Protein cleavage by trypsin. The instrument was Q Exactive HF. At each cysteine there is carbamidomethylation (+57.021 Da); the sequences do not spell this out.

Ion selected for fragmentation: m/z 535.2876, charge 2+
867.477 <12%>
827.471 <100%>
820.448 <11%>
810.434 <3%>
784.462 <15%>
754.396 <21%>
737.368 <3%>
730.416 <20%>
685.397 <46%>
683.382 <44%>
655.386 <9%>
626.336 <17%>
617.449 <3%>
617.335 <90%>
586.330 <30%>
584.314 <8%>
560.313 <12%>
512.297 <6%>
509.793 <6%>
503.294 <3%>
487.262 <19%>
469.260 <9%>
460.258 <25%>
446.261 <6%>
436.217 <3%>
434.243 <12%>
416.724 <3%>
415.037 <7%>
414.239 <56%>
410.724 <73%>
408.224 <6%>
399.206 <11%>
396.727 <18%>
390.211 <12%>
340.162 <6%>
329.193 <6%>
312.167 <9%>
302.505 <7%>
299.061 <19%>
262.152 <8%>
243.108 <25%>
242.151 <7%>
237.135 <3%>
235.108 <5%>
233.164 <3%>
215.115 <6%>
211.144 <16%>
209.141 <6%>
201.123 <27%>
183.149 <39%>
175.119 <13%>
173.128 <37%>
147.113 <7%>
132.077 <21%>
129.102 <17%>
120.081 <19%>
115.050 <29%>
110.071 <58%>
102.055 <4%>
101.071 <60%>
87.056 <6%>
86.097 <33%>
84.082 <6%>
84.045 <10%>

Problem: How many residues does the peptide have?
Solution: Residue count: 12.

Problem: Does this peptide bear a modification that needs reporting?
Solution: No modifications to list.

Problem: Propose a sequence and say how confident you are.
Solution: GGQPIGGLGSAR [90%]

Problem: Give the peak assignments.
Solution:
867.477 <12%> unknown
827.471 <100%> y9
820.448 <11%> unknown
810.434 <3%> unknown
784.462 <15%> unknown
754.396 <21%> unknown
737.368 <3%> unknown
730.416 <20%> y8
685.397 <46%> unknown
683.382 <44%> unknown
655.386 <9%> unknown
626.336 <17%> unknown
617.449 <3%> unknown
617.335 <90%> y7
586.330 <30%> unknown
584.314 <8%> unknown
560.313 <12%> y6
512.297 <6%> unknown
509.793 <6%> unknown
503.294 <3%> y5
487.262 <19%> unknown
469.260 <9%> y10-H2O²⁺
460.258 <25%> unknown
446.261 <6%> unknown
436.217 <3%> b5-NH3
434.243 <12%> unknown
416.724 <3%> unknown
415.037 <7%> unknown
414.239 <56%> y9²⁺
410.724 <73%> unknown
408.224 <6%> unknown
399.206 <11%> unknown
396.727 <18%> unknown
390.211 <12%> y4
340.162 <6%> b4
329.193 <6%> unknown
312.167 <9%> a4
302.505 <7%> unknown
299.061 <19%> unknown
262.152 <8%> unknown
243.108 <25%> b3
242.151 <7%> unknown
237.135 <3%> unknown
235.108 <5%> unknown
233.164 <3%> unknown
215.115 <6%> a3
211.144 <16%> unknown
209.141 <6%> unknown
201.123 <27%> unknown
183.149 <39%> unknown
175.119 <13%> y1
173.128 <37%> unknown
147.113 <7%> unknown
132.077 <21%> unknown
129.102 <17%> unknown
120.081 <19%> unknown
115.050 <29%> b2
110.071 <58%> unknown
102.055 <4%> unknown
101.071 <60%> immonium Q
87.056 <6%> a2
86.097 <33%> immonium L/I
84.082 <6%> unknown
84.045 <10%> immonium Q-NH3
Probably co-isolated: RLEQGVHVVVGTPGR [z=3] - y3 329.193, y5 487.262, b5 584.314, y6 586.330, b6 683.382, y7 685.397, y8 784.462